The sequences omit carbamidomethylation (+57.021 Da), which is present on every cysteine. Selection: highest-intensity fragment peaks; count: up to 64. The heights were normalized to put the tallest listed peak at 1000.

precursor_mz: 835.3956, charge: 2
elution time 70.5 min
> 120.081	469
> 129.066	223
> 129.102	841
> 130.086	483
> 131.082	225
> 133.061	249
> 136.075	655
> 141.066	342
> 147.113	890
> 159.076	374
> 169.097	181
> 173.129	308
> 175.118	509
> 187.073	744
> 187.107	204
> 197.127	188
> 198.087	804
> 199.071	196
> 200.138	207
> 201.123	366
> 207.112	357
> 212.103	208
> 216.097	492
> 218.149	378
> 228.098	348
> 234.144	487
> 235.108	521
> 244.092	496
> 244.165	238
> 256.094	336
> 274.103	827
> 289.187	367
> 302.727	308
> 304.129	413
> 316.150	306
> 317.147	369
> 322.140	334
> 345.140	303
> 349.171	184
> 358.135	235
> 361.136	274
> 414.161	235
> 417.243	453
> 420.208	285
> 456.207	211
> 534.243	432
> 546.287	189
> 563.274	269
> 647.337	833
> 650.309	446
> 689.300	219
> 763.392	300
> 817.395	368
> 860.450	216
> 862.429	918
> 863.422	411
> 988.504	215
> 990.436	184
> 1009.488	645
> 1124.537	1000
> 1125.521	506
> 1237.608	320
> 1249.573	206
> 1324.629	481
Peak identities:
147.11 y1+
234.14 y2+
349.17 y3+
420.21 y4+
534.24 y5+
647.34 y6+
860.45 y8+
988.50 y9+
1249.57 y11+
235.11 b2+
322.14 b3+
129.10 y1-H2O+
130.09 y1-NH3+
304.13 b3-H2O+
207.11 a2+
256.09 internal ADS-H2O
274.10 internal ADS
136.08 imm(Y)
Leading candidate: AYSVNM(ox)QNVLNADSK
Certainty: 99%
Next best: n/a
Modified residues: oxidation on M6 | Theoretical neutral mass: 1668.7777 Da | Intensity explained: 33% | Backbone bonds with an ion: 11 of 14 | Protein match: DNA replication complex GINS protein PSF3 (psf-3, Q9BL54) | Neutral mass: 1668.777 Da
Probable second peptide in the scan: ASGESLDFSQTEQAAK, charge 2, m/z 834.89; its peaks: b2+ 159.08, b3+ 216.10, y2+ 218.15, y3+ 289.19, b4+ 345.14, y4+ 417.24, y5+ 546.29, y8+ 862.43, y9+ 1009.49, y11+ 1237.61, y12+ 1324.63

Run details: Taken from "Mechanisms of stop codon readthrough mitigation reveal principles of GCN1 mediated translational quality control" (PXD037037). The study covers Caenorhabditis elegans and Homo sapiens. Digest: trypsin. Peptides were fragmented with HCD and the spectra were recorded on Q Exactive HF.